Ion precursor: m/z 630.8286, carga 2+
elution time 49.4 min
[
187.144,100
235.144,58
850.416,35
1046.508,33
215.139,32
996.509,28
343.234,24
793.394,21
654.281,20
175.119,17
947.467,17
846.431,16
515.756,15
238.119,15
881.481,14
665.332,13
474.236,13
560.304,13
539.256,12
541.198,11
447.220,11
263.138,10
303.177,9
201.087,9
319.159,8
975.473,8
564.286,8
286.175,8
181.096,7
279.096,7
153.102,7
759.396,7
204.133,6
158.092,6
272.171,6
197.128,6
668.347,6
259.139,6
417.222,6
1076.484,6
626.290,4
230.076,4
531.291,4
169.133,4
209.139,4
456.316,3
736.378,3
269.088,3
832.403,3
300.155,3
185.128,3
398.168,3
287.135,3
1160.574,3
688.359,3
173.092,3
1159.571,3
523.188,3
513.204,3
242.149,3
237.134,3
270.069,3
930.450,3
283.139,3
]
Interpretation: TIAESAQLQDGK
Match confidence: fairly confident, 90%
Not ruled out: none in contention
Modified residues: none | Theoretical neutral mass: 1259.6357 Da | Share of listed intensity explained: 35% | Bond coverage: 9 of 11 | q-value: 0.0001 | Protein's organism: Ruegeria pomeroyi | Order not fixed by the main ion series: T1-I2, G11-K12
Fragment assignments: 187.144 a(2) | 1046.508 y(10) | 215.139 b(2) | 846.431 y(8) | 560.304 y(5) | 447.220 y(4) | 319.159 y(3) | 975.473 y(9) | 286.175 b(3) | 759.396 y(7) | 204.133 y(2) | 197.128 b(2)-18 | 287.135 int. SAQ | 688.359 y(6)
Probable co-eluting peptide: VYDGGSSHLPVK, charge 2, m/z 629.83; its peaks: 263.138 b(2) | 343.234 y(3) | 456.316 y(4) | 881.481 y(9) | 996.509 y(10) | 1159.571 y(11)

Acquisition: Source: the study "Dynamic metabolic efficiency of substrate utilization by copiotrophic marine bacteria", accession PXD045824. Species in the dataset: Alteromonas macleodii and Ruegeria pomeroyi DSS-3. The sample: strain: DSS-3; material: cells; medium: acetate. Proteolysis: trypsin. MS used: Orbitrap Fusion.